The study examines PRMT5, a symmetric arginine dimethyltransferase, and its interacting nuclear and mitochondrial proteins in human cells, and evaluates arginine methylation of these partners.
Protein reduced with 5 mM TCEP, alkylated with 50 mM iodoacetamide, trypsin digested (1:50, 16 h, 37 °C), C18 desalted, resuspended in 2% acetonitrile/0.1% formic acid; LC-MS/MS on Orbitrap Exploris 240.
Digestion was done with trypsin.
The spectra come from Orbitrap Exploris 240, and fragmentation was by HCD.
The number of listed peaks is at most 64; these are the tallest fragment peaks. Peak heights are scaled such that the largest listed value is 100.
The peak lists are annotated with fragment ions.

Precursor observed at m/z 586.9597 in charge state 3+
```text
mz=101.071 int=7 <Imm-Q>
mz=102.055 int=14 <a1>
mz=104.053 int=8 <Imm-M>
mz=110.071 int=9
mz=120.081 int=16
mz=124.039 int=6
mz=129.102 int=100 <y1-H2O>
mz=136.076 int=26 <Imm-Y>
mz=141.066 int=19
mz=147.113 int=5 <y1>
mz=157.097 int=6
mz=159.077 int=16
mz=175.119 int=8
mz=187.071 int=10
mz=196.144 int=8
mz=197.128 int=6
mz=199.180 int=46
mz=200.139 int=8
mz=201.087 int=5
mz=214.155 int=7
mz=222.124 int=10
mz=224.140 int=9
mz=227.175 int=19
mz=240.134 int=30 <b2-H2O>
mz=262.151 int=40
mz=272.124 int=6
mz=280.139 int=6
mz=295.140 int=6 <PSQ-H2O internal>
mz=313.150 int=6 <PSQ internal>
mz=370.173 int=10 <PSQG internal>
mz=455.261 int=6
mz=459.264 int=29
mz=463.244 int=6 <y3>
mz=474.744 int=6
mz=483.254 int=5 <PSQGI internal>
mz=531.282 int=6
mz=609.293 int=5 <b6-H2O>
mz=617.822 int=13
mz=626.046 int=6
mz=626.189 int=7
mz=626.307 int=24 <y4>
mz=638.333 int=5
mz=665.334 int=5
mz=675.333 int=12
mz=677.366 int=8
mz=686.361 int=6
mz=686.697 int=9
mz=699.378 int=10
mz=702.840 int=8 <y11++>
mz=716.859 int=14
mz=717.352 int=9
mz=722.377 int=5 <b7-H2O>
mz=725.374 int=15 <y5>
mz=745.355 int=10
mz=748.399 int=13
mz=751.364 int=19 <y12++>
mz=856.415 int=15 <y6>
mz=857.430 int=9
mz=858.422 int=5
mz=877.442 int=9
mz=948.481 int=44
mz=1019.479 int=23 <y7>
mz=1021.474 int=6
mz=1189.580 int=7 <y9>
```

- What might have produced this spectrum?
  EKPSQGIYMVYC(+57.02)RK
Confidence: 99%
Close rivals: nothing close

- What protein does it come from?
  PHD finger protein 6 (PHF6, Q8IWS0), residues 117 to 130.